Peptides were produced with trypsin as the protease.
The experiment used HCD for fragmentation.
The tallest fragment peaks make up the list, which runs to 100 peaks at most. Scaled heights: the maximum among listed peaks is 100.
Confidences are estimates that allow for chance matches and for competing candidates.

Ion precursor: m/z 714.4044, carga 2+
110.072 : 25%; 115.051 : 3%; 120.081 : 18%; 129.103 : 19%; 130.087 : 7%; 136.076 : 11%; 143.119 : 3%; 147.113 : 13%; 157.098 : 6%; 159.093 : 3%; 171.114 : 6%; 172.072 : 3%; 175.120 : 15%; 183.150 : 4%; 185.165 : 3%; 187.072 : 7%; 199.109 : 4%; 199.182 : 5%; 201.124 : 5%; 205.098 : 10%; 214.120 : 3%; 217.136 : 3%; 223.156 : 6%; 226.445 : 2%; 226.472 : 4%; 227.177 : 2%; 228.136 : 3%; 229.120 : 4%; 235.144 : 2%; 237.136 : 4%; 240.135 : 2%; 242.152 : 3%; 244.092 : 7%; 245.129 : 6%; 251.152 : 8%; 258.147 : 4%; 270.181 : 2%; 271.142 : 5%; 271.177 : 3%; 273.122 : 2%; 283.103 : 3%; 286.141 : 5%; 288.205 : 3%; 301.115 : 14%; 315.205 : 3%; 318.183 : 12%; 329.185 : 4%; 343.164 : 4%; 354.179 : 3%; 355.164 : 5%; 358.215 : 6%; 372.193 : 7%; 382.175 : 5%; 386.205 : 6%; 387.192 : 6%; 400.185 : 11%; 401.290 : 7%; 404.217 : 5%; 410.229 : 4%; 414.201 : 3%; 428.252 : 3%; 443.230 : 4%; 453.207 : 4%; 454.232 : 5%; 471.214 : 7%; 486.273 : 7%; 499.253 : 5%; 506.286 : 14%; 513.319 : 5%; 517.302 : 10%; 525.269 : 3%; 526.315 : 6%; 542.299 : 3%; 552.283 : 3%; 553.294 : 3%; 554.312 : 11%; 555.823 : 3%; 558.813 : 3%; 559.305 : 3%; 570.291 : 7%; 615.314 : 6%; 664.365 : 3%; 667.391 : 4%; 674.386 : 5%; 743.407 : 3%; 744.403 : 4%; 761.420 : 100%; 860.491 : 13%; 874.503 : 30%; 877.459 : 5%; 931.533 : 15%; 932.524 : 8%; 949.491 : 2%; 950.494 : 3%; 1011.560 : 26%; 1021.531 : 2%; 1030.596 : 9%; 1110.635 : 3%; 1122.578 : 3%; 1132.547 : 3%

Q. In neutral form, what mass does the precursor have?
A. 1426.794 Da, the result of (m/z minus 1.00728) times 2.

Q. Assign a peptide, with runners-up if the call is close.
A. FGLVHISTGDLLR (0.99)

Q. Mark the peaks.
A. 110.072 -> imm. H, 120.081 -> imm. F, 143.119 -> int GL-CO, 171.114 -> int GL, 175.120 -> y(1), 199.182 -> int LL-CO, 201.124 -> int IS, 205.098 -> b(2), 223.156 -> int HI-CO, 227.177 -> int LL, 229.120 -> int DL, 237.136 -> int VH, 251.152 -> int HI, 270.181 -> int GLV, 271.177 -> y(2)-NH3, 286.141 -> int GDL, 288.205 -> y(2), 318.183 -> b(3), 329.185 -> y(6)-NH3²⁺, 387.192 -> int TGDL, 401.290 -> y(3), 506.286 -> y(9)²⁺, 526.315 -> a(5), 554.312 -> b(5), 555.823 -> y(10)²⁺, 667.391 -> b(6), 674.386 -> y(6), 743.407 -> y(7)-H2O, 761.420 -> y(7), 874.503 -> y(8), 1011.560 -> y(9), 1110.635 -> y(10)

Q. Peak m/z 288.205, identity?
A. That's y(2) at m/z 288.205, in other words the last 2 residues (LR), charge 1+.

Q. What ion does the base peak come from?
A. m/z 761.420 is labelled y(7), which refers to the last 7 residues (STGDLLR), charge 1+.

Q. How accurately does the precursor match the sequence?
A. We calculate m/z 714.4039, so the error is +0.7 ppm.

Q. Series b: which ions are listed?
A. b2, b3, b5 and b6.